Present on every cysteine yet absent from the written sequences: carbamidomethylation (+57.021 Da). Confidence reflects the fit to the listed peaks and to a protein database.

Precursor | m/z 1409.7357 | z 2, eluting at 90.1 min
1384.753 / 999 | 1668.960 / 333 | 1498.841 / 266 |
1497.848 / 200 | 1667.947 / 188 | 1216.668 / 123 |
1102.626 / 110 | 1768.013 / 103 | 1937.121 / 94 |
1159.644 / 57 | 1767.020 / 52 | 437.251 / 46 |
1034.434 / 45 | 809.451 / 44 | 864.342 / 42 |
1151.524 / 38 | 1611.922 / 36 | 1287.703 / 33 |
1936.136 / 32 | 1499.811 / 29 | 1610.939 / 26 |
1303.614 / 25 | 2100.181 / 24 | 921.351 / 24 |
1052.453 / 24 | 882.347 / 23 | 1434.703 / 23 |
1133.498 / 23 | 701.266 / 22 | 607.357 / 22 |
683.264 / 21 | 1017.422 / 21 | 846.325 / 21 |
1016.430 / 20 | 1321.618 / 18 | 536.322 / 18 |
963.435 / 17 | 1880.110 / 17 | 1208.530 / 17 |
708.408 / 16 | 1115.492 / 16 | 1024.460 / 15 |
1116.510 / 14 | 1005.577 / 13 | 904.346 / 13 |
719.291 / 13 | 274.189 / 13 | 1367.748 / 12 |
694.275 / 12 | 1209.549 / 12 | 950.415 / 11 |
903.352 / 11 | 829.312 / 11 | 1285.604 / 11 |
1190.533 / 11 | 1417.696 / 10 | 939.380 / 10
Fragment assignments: y2 = 274.189; y3 = 437.251; y4 = 536.322; y5 = 607.357; y6 = 708.408; y7 = 809.451; y9 = 1005.577; y10 = 1102.626; y11 = 1159.644; y12 = 1216.668; y13 = 1287.703; y14 = 1384.753; y15 = 1497.848; y16 = 1610.939; y17 = 1667.947; y18 = 1767.020; y19 = 1880.110; y20 = 1937.121; y21 = 2100.181; b7 = 719.291; b8 = 882.347; b9 = 939.380; b10 = 1052.453; b11 = 1151.524; b12 = 1208.530; b13 = 1321.618; b14 = 1434.703; y14-NH3 = 1367.748; b7-H2O = 701.266; b8-H2O = 864.342; b9-H2O = 921.351; b10-H2O = 1034.434; b11-H2O = 1133.498; b12-H2O = 1190.533; b13-H2O = 1303.614; b14-NH3 = 1417.696; a10 = 1024.460; y15+i = 1498.841; y17+i = 1668.960; y18+i = 1768.013
Plausible peptides:
1) STTGEDQYGLVGILPAGGPPVTTAVYVR (prob. 99%)
Molecular formula: C126H200N32O41
Calculated mass: 2817.4549 Da
Precursor error: +0.7 ppm
Bond coverage: 19 of 27
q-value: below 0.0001
From protein: APP protein (app, Q50JB7)
Residues: 124-151
Neutral mass: 2817.457 Da
Termini: one end was not made by the enzyme
Order not shown by the fragments: S1-Q7, P20-V21, V27-R28

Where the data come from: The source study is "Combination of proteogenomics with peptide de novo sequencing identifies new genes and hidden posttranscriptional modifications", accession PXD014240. Source species: Sordaria macrospora. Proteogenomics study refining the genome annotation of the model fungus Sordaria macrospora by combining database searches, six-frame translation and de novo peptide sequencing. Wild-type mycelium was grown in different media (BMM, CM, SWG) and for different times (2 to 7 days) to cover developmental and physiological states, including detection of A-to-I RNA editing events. Conditions of this sample: strain: R19027 (wild type); genotype: wild type; genome: PRJNA391581; material: mycelium; time: 7 days; medium: BMM liquid medium; method: trypsin digestion, pH 8. The proteins had been digested by trypsin.